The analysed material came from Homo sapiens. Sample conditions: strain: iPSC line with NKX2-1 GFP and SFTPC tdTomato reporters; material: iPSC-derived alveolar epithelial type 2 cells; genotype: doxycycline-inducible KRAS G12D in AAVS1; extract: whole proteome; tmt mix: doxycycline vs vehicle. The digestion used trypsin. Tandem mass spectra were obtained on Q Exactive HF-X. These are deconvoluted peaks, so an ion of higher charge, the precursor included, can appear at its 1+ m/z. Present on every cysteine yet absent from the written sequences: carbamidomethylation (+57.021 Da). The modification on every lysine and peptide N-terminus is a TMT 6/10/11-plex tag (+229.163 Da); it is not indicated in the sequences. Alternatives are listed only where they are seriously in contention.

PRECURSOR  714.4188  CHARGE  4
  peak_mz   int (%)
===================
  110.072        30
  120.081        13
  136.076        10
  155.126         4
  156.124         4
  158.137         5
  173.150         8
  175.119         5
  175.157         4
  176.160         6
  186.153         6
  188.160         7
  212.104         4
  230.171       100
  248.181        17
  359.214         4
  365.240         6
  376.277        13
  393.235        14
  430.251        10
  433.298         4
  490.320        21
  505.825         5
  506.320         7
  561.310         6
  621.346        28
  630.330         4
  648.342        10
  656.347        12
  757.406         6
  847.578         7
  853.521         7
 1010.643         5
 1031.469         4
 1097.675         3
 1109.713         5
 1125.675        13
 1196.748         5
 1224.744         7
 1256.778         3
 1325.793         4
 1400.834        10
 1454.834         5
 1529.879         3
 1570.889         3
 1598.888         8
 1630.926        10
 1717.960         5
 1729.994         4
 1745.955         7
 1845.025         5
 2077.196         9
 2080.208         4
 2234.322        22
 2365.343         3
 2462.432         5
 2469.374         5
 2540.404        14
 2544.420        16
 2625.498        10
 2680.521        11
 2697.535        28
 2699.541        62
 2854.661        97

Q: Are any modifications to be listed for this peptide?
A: The answer is no.

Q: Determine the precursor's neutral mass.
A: 2853.646 Da; that is (m/z − 1.00728) times 4.

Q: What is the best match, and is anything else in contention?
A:
  YLDFKVTEGSFVYKGGK: 99%

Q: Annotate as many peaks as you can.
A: 376.277 -> y1, 433.298 -> y2, 490.320 -> y3, 847.578 -> y4, 1010.643 -> y5, 505.825 -> y5²⁺, 1109.713 -> y6, 1256.778 -> y7, 1400.834 -> y9, 1529.879 -> y10, 1630.926 -> y11, 1729.994 -> y12, 2234.322 -> y14, 2462.432 -> y16, 393.235 -> b1, 506.320 -> b2, 621.346 -> b3, 1125.675 -> b5, 1224.744 -> b6, 1325.793 -> b7, 1454.834 -> b8, 1598.888 -> b10, 1745.955 -> b11, 1845.025 -> b12, 2365.343 -> b14, 365.240 -> a1, 1097.675 -> a5, 1196.748 -> a6, 1570.889 -> a10, 1717.960 -> a11, 2854.661 -> precursor, 120.081 -> F immonium, 136.076 -> Y immonium, 230.171 -> whole tag

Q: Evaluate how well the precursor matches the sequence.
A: Theoretical m/z 714.4186; mass error +0.3 ppm.

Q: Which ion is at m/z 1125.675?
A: The identity of the m/z 1125.675 peak is b5: the first 5 residues (YLDFK), charge 1+.

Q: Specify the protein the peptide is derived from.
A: Rab GDP dissociation inhibitor beta (GDI2, P50395), residues 99 to 115.

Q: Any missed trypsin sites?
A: 2 altogether: after K5 and K14.